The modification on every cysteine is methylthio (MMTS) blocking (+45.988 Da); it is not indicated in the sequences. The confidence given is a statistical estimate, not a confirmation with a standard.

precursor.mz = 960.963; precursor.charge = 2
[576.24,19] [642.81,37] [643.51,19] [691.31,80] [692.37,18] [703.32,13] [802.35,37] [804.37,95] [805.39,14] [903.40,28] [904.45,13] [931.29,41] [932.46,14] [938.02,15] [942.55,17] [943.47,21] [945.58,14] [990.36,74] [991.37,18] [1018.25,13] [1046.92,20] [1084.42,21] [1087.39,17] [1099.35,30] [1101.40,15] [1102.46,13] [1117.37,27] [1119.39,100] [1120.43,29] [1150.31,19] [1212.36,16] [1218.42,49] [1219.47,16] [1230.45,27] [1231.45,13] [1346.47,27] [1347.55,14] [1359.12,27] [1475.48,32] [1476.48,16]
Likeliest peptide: MSQVEQVESVIDSNEVK (confident)
Mods: none; Measured neutral mass: 1919.911 Da; Residues the ladder does not order: M1-V4, S13-K17
Assigned peaks:
m/z 1119.39: y(10)
m/z 804.37: y(7)
m/z 691.31: y(6)
m/z 990.36: y(9)
m/z 1218.42: y(11)
m/z 931.29: b(8)
m/z 802.35: b(7)
m/z 1475.48: y(13)
m/z 1099.35: b(10)-H2O
m/z 1120.43: y(10) iso1
m/z 903.40: y(8)
m/z 1117.37: b(10)
m/z 1346.47: y(12)
m/z 1230.45: b(11)
m/z 576.24: y(5)
m/z 692.37: y(6) iso1
m/z 991.37: y(9) iso1
m/z 1476.48: y(13) iso1
m/z 1219.47: y(11) iso1
m/z 1212.36: b(11)-H2O
m/z 1101.40: y(10)-H2O
m/z 932.46: b(8) iso1
m/z 805.39: y(7) iso1
m/z 1347.55: y(12) iso1
m/z 904.45: y(8) iso1
m/z 703.32: b(6)
m/z 1018.25: b(9)
m/z 1231.45: b(11) iso1
m/z 1102.46: y(10)-H2O iso1

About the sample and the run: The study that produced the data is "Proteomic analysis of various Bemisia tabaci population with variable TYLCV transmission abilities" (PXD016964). Material from Bemisia tabaci was analysed. Digest: trypsin. Measured on LTQ Orbitrap Velos. Low-resolution MS/MS; allow 0.5 m/z on fragment masses.